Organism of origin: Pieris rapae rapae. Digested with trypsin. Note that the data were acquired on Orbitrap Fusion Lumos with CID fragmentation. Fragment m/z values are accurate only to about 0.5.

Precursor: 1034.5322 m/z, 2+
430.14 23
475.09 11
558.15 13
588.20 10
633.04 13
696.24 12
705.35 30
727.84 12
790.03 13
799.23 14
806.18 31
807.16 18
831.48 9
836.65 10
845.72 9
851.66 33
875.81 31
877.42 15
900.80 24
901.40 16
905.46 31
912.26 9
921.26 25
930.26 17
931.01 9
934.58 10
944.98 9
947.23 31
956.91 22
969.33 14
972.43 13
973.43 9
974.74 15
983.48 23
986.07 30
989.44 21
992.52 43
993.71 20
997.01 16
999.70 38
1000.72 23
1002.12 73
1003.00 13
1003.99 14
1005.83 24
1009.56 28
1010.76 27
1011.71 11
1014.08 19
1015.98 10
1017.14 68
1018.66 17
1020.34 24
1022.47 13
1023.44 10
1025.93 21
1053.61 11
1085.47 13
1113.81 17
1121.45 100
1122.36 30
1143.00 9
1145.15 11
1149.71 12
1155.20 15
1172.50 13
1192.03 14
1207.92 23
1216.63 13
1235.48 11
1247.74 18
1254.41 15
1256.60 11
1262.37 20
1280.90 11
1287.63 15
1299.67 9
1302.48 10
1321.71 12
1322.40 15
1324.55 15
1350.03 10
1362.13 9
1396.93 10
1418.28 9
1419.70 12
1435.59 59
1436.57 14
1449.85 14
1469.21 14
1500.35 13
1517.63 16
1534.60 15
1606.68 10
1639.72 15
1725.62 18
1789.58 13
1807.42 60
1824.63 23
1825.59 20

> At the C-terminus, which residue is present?
Residue: lysine (K).

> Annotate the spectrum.
430.14 (y4) | 558.15 (y5) | 705.35 (y6) | 806.18 (y7) | 905.46 (y8) | 1020.34 (y9) | 1121.45 (y10) | 1321.71 (y12) | 1435.59 (y13) | 1534.60 (y14) | 633.04 (b6) | 947.23 (b9) | 1262.37 (b12) | 1725.62 (b16) | 1824.63 (b17) | 1517.63 (y14-NH3) | 930.26 (b9-NH3) | 807.16 (y7 iso1) | 1122.36 (y10 iso1) | 1436.57 (y13 iso1) | 1825.59 (b17 iso1)

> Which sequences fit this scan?
GIEYAVNSITDVTFQSVPK (confidence 0.99)

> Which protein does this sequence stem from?
Uncharacterized protein (A0A220K8M7), residues 221 to 239.

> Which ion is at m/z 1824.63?
m/z 1824.63 is labelled b17, which refers to the first 17 residues (GIEYAVNSITDVTFQSV), charge 1+.